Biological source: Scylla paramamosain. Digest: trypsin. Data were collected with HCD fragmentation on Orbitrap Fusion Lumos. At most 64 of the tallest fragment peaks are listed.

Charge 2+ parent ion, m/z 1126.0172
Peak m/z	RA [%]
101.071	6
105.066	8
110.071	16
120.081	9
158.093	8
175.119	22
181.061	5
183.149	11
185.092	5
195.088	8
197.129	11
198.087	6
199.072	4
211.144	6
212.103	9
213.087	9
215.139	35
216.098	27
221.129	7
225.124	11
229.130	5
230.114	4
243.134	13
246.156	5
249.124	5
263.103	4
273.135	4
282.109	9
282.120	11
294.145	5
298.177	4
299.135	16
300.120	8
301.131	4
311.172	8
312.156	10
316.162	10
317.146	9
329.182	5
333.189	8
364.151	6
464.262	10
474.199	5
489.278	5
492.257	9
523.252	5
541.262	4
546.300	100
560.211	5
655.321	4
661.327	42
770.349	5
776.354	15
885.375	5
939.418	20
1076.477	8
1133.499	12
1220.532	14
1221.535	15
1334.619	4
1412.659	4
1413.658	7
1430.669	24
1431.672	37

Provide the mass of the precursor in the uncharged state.
Multiplying (m/z − 1.00728) by 2 gives a neutral mass of 2250.020 Da.

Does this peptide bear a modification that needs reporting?
No, none to report.

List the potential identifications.
1) ELSQTFDPLSGHYDDGGVSAR (confident, 99%)

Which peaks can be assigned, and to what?
101.071 immonium Q | 110.071 immonium H | 120.081 immonium F | 158.093 y1-NH3 | 175.119 y1 | 183.149 internal PL-CO | 185.092 internal DP-CO | 195.088 internal GH | 198.087 internal SQ-H2O | 211.144 internal PL | 212.103 internal QT-H2O | 213.087 internal DP | 215.139 a2 | 216.098 internal SQ | 221.129 internal TF-CO | 225.124 b2-H2O | 229.130 y2-NH3 | 230.114 internal QT | 243.134 b2 | 246.156 y2 | 249.124 internal TF | 263.103 internal FD | 273.135 internal HY-CO | 282.120 internal SGH | 298.177 internal PLS | 299.135 internal SQT-H2O | 301.131 internal HY | 311.172 internal LSQ-H2O | 312.156 b3-H2O | 316.162 y3-NH3 | 317.146 internal SQT | 329.182 internal LSQ | 333.189 y3 | 364.151 internal TFD | 489.278 y5 | 492.257 internal PLSGH | 541.262 b5-H2O | 546.300 y6 | 655.321 internal PLSGHY | 661.327 y7 | 776.354 y8 | 939.418 y9 | 1076.477 y10 | 1133.499 y11 | 1220.532 y12 | 1221.535 y12 M+1 | 1412.659 y14-H2O | 1430.669 y14 | 1431.672 y14 M+1